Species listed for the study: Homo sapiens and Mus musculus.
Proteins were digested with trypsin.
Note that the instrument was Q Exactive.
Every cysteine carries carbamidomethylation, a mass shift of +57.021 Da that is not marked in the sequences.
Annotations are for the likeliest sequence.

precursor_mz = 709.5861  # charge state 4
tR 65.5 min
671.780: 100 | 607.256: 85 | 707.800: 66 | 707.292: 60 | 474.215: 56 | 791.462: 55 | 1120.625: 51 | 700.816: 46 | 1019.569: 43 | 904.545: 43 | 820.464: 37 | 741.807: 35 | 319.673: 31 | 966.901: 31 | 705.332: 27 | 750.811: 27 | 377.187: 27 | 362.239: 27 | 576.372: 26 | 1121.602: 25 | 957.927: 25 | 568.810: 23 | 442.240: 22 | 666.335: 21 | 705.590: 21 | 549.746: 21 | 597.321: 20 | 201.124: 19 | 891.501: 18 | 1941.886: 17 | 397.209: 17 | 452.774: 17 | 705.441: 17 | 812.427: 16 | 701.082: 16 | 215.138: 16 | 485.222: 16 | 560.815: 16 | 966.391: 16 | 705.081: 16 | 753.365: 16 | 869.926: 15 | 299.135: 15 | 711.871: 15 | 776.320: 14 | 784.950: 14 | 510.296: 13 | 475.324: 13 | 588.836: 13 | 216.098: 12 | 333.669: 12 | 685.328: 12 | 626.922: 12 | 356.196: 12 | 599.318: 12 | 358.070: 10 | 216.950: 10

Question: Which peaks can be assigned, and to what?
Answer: y3 +SKK at 362.239 | y4 +I at 475.324 | y5 +T at 576.372 | y7 +SQ at 791.462 | y8 +L at 904.545 | y8^2 at 452.774 | y9 +D at 1019.569 | y9^2 at 510.296 | y10 +T at 1120.625 | y10^2 at 560.815 | y13^2 +SSQ at 711.871 | b4 at 442.240 | b6 +SH at 666.335 | b6^2 at 333.669 | b7 +S at 753.365 | b7^2 at 377.187 | b9^2 +SE at 485.222 | b10^2 +E at 549.746 | b11^2 +D at 607.256 | b12^2 +E at 671.780 | b13^2 +A at 707.292 | b14^2 +S at 750.811 | b18^2 at 966.391 | b14-H2O^2 at 741.807 | precursor-H2O^4 at 705.081 | precursor-NH3^4 at 705.332 | internal-LS at 201.124 | internal-TI at 215.138 | internal-SQ at 216.098 | b13^2 M+1 at 707.800

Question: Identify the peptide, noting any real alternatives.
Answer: GLRDSHSSEEDEASSQTDLSQTISKK
Chance of being right: 99%

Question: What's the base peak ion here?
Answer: m/z 671.780 = b12^2; the first 12 residues (GLRDSHSSEEDE), charge 2+.